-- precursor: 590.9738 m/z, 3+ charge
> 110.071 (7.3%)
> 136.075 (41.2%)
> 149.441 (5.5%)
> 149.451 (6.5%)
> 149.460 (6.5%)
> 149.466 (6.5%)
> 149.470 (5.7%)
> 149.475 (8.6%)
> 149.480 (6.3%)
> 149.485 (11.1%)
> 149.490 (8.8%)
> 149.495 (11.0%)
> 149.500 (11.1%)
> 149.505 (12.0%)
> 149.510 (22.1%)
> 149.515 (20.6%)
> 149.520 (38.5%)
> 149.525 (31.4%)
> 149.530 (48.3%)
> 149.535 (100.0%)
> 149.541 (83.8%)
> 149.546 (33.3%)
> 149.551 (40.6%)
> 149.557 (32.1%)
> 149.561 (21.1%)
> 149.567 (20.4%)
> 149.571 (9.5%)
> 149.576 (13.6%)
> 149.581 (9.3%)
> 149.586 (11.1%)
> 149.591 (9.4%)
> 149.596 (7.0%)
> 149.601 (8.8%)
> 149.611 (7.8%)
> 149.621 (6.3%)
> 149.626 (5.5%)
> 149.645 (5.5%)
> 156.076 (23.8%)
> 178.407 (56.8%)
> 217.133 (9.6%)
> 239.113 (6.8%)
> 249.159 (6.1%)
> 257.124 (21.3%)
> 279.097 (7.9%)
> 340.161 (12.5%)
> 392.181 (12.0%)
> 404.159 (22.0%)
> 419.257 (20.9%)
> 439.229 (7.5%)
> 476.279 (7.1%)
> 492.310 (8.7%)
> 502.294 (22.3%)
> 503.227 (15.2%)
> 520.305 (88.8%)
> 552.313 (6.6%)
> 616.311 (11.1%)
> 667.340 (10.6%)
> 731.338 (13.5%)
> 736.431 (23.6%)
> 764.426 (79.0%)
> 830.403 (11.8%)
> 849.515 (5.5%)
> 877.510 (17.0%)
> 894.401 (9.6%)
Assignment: (+304.21)-NTPFLYDLVM(+15.99)TH
Chance of being right: 99%
Mods: a TMTpro tag on the N-terminus and oxidation on M10
Formula: C75[13C]7H124N16[15N]2O23S
Matched intensity: 39%
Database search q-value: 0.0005
Observed mass: 1769.900 Da
Specificity: one end was not made by the enzyme
Order taken from the database: P3-F4
Assigned peaks:
| m/z | ion |
|---|---|
| 520.305 | b2 |
| 764.426 | b4 |
| 136.075 | Y immonium |
| 156.076 | y1 |
| 736.431 | a4 |
| 502.294 | b2-H2O |
| 404.159 | y3 |
| 257.124 | y2 |
| 419.257 | b1 |
| 877.510 | b5 |
| 503.227 | y4 |
| 731.338 | y6 |
| 340.161 | y3-CH4SO |
| 392.181 | int(LYD) |
| 830.403 | y7-CH4SO |
| 616.311 | y5 |
| 667.340 | y6-CH4SO |
| 894.401 | y7 |
| 492.310 | a2 |
| 439.229 | y4-CH4SO |
| 110.071 | H immonium |
| 239.113 | y2-H2O |
| 552.313 | y5-CH4SO |
| 849.515 | a5 |

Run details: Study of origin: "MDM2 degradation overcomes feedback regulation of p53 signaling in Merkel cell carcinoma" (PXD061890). Taxonomy: Homo sapiens. Proteolysis: trypsin. Instrument and fragmentation method: Orbitrap Fusion Lumos, HCD.